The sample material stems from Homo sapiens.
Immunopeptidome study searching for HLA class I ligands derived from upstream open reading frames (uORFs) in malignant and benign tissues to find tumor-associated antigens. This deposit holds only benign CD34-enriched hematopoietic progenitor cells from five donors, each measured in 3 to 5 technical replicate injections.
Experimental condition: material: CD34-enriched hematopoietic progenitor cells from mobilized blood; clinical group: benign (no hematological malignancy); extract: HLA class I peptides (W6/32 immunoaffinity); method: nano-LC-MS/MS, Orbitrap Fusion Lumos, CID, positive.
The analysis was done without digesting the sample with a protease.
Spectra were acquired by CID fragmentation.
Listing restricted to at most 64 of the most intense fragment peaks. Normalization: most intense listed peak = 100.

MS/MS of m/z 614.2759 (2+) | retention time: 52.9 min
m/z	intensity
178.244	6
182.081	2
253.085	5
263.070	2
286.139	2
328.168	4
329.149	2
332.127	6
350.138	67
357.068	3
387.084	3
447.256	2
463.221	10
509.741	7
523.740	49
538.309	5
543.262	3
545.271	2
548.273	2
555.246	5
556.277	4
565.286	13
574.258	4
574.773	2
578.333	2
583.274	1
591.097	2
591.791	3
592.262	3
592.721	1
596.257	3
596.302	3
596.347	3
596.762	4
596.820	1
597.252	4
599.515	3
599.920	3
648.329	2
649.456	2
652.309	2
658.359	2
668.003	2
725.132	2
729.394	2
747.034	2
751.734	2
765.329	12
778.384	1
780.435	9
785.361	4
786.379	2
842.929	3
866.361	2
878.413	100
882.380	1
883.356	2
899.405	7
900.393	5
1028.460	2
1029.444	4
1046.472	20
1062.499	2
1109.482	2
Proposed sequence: MPVNTNQNFY
Certainty: 0.90
Other contenders: none close
Chemical formula: C54H78N14O17S
Theoretical neutral mass: 1226.5390 Da
Error: -1.4 ppm
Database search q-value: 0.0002
Protein match: SCY1-like protein 2 (SCYL2, Q6P3W7)
Protein positions: 786-795
Organism: Homo sapiens
Interpreted peaks: {"y1": 182.081, "y2": 329.149, "y7": 900.393, "b3": 328.168, "b5": 543.262, "b7": 785.361, "b8": 899.405, "b9": 1046.472, "y7-NH3": 883.356, "b8-NH3": 882.380, "b9-H2O": 1028.460, "b9-NH3": 1029.444}